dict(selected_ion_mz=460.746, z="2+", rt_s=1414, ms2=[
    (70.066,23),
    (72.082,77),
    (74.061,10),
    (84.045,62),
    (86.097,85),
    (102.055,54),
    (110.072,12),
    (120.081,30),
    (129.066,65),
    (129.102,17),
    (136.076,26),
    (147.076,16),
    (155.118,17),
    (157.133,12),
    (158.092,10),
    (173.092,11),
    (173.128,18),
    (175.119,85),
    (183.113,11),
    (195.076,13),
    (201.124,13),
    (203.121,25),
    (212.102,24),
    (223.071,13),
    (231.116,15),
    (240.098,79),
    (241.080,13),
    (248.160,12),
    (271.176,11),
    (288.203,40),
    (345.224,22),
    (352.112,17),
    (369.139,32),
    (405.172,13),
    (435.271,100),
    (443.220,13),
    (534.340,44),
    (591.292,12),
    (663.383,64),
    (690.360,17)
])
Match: EQEVFIR
Reliability: 99%
Other possibilities: -
Modifications: none; Matched intensity: 64%; Cleavages seen: 5 of 6; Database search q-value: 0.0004; Order taken from the database: E1-Q2
Explained peaks: y1 = 175.119, y2 = 288.203, y3 = 435.271, y4 = 534.340, y5 = 663.383, y1-NH3 = 158.092, y2-NH3 = 271.176, b2-H2O = 240.098, b2-NH3 = 241.080, b3-H2O = 369.139, a1 = 102.055, imm. V = 72.082, imm. E-H2O = 84.045, imm. L/I = 86.097, imm. F = 120.081

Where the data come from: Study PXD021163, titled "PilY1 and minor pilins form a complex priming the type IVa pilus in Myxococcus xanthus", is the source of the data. The sample under study is from Myxococcus xanthus DK 1622. Sample details: strain: DK1622 derivative. Digestion was done with trypsin. Instrument: Q Exactive.